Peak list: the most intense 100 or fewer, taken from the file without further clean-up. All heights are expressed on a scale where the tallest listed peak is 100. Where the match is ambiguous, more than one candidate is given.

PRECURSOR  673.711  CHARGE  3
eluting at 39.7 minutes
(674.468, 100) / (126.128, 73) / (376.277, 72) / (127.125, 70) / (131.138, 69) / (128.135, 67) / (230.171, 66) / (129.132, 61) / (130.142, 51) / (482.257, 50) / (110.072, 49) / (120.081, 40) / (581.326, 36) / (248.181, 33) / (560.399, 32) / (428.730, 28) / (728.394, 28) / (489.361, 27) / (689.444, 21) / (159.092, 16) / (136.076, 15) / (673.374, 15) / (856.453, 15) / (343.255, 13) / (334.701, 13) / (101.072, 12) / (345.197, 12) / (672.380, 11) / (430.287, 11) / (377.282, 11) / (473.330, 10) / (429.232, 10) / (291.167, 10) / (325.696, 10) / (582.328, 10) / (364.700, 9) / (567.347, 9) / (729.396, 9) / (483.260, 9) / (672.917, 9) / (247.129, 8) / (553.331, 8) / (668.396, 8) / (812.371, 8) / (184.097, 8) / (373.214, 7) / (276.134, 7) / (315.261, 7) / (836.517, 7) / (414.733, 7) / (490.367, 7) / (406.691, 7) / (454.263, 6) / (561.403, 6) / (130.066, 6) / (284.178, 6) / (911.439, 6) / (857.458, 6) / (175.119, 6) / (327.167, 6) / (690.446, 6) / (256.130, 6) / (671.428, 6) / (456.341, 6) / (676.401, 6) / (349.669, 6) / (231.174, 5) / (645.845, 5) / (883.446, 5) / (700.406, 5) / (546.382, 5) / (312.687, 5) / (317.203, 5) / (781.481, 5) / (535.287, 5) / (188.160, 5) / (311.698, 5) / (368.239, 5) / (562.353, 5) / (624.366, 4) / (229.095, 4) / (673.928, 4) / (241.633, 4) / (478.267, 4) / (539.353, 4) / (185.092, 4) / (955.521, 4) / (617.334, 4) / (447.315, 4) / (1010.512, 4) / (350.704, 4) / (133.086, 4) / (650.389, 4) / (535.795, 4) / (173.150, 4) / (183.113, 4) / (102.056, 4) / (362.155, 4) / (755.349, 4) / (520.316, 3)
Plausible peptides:
#1 [TMT6plex]-DHVFQVNNFEALK[TMT6plex]: 0.99
Theoretical neutral mass: 2018.0991 Da; Intensity explained: 68%; Cleavages seen: 12 of 12; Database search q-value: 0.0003; Protein: Integrin alpha-M (ITGAM, P11215); Location: 310-322; Order not fixed by the main ion series: none
Labelled peaks: reporter at 126.128 | y1 at 376.277 | reporter at 127.125 | reporter at 131.138 | reporter at 128.135 | cleaved tag at 230.171 | reporter at 129.132 | reporter at 130.142 | b2 at 482.257 | immonium H at 110.072 | immonium F at 120.081 | b3 at 581.326 | y3 at 560.399 | b5^2+ at 428.730 | b4 at 728.394 | y2 at 489.361 | y4 at 689.444 | b5 at 856.453 | immonium Q at 101.072 | b1 at 345.197 | y1 M+1 at 377.282 | b5^2+ M+1 at 429.232 | b3^2+ at 291.167 | b3 M+1 at 582.328 | b4^2+ at 364.700 | b4 M+1 at 729.396 | b2 M+1 at 483.260 | a3 at 553.331 | int. FQ at 276.134 | y5 at 836.517 | y2 M+1 at 490.367 | a2 at 454.263 | y3 M+1 at 561.403 | b5 M+1 at 857.458 | y4 M+1 at 690.446 | y4-18 at 671.428 | cleaved tag M+1 at 231.174 | a1 at 317.203 | b7^2+ at 535.287 | int. NN at 229.095 | b2^2+ at 241.633 | b6^2+ at 478.267 | b6 at 955.521 | immonium E at 102.056

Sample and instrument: The sample was taken from Homo sapiens. Enzymatic digestion was performed using trypsin. The fragmentation method was HCD, and the measurements were made on Q Exactive.